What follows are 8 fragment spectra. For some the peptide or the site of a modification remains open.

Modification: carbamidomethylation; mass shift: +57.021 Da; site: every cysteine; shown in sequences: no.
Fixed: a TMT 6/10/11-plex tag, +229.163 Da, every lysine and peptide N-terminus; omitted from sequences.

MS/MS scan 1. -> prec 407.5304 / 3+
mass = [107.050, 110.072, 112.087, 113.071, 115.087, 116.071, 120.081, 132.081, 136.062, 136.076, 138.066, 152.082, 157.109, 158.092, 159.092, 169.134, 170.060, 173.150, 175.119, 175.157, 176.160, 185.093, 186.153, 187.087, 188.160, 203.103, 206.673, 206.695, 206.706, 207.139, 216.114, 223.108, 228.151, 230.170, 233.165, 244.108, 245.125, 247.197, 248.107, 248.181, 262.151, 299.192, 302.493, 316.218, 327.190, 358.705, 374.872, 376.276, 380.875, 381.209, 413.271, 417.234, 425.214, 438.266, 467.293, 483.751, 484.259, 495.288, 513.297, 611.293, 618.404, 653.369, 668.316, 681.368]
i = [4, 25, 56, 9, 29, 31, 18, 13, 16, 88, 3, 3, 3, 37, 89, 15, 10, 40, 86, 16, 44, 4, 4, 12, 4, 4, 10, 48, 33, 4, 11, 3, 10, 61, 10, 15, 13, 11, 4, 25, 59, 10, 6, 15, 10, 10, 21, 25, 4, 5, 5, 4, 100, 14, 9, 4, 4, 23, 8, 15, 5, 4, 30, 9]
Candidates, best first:
  S[Phospho]RGWYSR - firm
Annotated peaks: 425.214 is y3, 159.092 is imm. W, 136.076 is imm. Y, 175.119 is y1, 230.170 is whole tag, 262.151 is y2, 112.087 is imm. R-NH3, 158.092 is y1-NH3, 668.316 is y5, 374.872 is parent-H3PO4+++, 244.108 is internal GW, 611.293 is y4, 245.125 is y2-NH3, 216.114 is internal GW-CO, 228.151 is b2-H3PO4++, 157.109 is y1-H2O

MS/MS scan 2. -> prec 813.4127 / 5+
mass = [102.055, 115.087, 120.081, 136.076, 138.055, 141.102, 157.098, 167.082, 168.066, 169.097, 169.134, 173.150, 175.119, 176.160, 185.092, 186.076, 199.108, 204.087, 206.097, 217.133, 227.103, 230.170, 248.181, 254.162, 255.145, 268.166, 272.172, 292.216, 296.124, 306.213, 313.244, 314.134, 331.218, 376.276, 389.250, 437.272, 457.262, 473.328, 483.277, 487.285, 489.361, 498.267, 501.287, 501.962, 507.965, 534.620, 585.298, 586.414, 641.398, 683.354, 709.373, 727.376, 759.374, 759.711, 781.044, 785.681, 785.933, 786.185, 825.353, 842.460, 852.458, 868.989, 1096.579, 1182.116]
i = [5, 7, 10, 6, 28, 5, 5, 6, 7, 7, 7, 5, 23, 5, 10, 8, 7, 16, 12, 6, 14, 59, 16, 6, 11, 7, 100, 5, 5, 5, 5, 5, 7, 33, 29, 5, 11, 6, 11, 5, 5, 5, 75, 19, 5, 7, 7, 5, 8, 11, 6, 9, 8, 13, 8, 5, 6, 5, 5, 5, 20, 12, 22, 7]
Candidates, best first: none found

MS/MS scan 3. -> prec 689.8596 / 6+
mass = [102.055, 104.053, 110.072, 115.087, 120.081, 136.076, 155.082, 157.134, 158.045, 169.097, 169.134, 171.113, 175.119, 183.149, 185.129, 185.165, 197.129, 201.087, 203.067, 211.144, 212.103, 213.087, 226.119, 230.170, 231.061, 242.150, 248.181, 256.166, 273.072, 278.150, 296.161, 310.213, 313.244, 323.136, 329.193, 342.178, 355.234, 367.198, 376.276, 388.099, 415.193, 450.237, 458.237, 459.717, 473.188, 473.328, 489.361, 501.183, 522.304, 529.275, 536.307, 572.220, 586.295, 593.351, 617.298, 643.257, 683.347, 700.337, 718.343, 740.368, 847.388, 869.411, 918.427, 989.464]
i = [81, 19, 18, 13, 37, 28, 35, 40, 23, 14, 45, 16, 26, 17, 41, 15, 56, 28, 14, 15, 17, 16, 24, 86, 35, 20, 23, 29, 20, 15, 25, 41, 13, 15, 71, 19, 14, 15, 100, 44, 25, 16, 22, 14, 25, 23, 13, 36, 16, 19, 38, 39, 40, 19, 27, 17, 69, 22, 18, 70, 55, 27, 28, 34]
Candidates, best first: none found

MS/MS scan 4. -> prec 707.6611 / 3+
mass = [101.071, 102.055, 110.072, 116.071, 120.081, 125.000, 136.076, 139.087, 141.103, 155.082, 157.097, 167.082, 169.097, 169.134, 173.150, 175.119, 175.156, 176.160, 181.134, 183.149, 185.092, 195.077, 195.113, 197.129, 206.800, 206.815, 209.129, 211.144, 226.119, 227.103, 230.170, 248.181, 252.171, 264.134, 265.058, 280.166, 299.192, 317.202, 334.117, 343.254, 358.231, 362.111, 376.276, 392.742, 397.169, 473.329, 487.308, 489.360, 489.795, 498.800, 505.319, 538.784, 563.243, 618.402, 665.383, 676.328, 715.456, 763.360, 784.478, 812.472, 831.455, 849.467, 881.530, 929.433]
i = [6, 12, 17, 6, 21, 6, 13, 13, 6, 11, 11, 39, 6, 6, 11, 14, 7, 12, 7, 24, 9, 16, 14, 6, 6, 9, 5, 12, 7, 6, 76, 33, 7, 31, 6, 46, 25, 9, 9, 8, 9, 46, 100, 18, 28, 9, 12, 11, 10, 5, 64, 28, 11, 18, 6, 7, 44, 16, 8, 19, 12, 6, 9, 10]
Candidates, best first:
  S[Phospho]PSLS[Phospho]PSPPS[Phospho]PLEK - tentative
  S[Phospho]PS[Phospho]LSPSPPS[Phospho]PLEK - speculative
  S[Phospho]PSLSPS[Phospho]PPS[Phospho]PLEK - speculative
Annotated peaks, taking the likeliest candidate: 376.276 is y1, 230.170 is whole tag, 505.319 is y2, 362.111 is internal PPS[Phospho], 715.456 is y4, 538.784 is y7++, 397.169 is b1, 392.742 is y5-H3PO4++, 618.402 is y3, 763.360 is b5-H3PO4, 487.308 is y2-H2O, 102.055 is imm. E, 563.243 is b3-H2O, 489.795 is y7-H3PO4++, 358.231 is y4++, 881.530 is y6-H3PO4, 784.478 is y5-H3PO4, 676.328 is b4-H2O

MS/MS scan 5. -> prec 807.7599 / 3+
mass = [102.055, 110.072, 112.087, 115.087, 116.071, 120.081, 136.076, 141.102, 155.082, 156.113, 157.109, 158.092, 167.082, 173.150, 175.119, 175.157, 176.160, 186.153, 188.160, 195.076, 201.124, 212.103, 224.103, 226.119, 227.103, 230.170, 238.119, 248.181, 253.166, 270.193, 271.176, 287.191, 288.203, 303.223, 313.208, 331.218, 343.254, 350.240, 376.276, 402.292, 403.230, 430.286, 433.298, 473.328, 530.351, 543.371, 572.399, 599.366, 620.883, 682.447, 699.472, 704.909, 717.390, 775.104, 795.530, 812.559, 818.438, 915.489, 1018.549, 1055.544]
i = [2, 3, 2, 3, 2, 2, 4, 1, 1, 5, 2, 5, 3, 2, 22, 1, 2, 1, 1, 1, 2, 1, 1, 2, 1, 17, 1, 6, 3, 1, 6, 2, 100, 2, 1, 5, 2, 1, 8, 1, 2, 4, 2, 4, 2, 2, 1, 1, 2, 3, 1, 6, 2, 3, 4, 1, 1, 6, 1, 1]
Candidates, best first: unassigned

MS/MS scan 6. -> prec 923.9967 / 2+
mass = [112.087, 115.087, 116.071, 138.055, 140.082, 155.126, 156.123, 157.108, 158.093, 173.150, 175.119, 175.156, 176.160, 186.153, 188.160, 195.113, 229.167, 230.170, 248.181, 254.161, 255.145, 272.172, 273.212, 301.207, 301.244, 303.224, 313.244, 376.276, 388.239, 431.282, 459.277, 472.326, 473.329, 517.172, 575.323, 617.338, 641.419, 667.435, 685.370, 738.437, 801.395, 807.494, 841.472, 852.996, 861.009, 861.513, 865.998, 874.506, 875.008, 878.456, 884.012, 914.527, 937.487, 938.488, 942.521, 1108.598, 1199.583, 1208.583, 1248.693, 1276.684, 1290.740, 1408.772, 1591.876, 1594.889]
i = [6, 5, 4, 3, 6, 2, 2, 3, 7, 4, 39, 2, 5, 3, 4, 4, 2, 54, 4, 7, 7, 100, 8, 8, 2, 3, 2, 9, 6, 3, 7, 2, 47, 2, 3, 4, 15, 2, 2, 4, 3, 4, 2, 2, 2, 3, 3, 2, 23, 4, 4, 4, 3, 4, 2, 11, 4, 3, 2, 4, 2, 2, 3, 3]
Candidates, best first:
  ASAPERTPS[Phospho]PAPK - good
Annotated peaks: 230.170 is whole tag, 473.329 is y2, 875.008 is parent-H3PO4++, 641.419 is y4, 1108.598 is b9-H3PO4, 376.276 is y1, 301.207 is b1, 273.212 is a1, 459.277 is b3, 388.239 is b2, 112.087 is imm. R-NH3, 914.527 is a7, 1276.684 is b11-H3PO4, 807.494 is y6-H3PO4, 431.282 is a3, 685.370 is b5, 1290.740 is y10-H3PO4, 841.472 is b6, 942.521 is b7

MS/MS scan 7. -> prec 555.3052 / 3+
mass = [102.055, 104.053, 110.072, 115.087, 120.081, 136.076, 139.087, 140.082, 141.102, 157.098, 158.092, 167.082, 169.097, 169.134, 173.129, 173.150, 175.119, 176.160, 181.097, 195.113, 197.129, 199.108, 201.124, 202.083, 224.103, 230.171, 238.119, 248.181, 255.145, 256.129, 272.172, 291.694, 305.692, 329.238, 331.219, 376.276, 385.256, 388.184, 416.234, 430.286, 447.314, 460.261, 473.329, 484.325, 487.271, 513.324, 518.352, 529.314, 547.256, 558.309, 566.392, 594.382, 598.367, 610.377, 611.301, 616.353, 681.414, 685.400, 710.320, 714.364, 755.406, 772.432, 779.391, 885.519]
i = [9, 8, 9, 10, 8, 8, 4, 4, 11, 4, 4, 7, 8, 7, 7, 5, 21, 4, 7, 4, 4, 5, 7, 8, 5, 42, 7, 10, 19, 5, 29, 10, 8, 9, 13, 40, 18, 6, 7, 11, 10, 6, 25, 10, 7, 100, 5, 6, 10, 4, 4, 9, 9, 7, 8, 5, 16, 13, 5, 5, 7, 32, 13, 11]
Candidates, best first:
  TVT[Phospho]PALSSNVLPR - firm
Annotated peaks: 513.324 is b3-H3PO4, 230.171 is whole tag, 772.432 is y7, 272.172 is y2, 175.119 is y1, 255.145 is y2-NH3, 385.256 is y3, 681.414 is b5-H3PO4, 685.400 is y6, 779.391 is b5, 331.219 is b1, 430.286 is b2, 141.102 is internal PA-CO, 885.519 is y8, 484.325 is y4, 598.367 is y5, 611.301 is b3, 169.097 is internal PA, 202.083 is internal SN, 610.377 is b4-H3PO4, 173.129 is internal LS-CO, 755.406 is y7-NH3, 201.124 is internal LS, 388.184 is internal SSNV, 158.092 is y1-NH3

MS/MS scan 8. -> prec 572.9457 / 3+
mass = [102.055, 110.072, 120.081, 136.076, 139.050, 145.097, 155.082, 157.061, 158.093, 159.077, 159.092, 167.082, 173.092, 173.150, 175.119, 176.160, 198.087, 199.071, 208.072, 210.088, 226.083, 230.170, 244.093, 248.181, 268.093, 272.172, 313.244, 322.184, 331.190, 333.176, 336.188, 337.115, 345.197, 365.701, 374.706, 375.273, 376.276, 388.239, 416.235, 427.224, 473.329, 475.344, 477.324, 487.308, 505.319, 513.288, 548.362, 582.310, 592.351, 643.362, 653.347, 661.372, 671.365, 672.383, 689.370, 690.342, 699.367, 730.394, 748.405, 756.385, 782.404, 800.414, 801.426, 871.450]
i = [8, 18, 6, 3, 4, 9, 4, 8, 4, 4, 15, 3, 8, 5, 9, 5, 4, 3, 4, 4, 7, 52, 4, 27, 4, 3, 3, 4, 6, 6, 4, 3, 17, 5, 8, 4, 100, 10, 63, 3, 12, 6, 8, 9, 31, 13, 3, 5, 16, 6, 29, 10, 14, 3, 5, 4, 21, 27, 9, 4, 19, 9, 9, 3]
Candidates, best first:
  DAPWTASS[Phospho]SEK - good
  DAPWTAS[Phospho]SSEK - speculative
Annotated peaks, taking the likeliest candidate: 376.276 is y1, 416.235 is b2, 230.170 is whole tag, 505.319 is y2, 699.367 is b4, 782.404 is b5-H2O, 345.197 is b1, 592.351 is y3, 159.092 is imm. W, 671.365 is a4, 513.288 is b3, 661.372 is y4-H3PO4, 388.239 is a2, 145.097 is internal TA-CO, 487.308 is y2-H2O, 748.405 is y5-H3PO4, 801.426 is b5 isotope, 800.414 is b5, 374.706 is y5-H3PO4++, 173.092 is internal TA, 102.055 is imm. E, 331.190 is y4-H3PO4++, 159.077 is internal AS, 155.082 is internal TA-H2O, 871.450 is b6

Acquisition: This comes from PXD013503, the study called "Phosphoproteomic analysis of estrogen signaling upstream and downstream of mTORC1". Species sampled: Homo sapiens. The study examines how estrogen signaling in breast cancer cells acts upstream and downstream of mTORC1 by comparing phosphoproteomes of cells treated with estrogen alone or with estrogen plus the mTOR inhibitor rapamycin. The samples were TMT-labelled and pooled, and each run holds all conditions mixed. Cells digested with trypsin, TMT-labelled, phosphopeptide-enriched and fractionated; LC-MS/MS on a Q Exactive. Mass spectrometer: Q Exactive.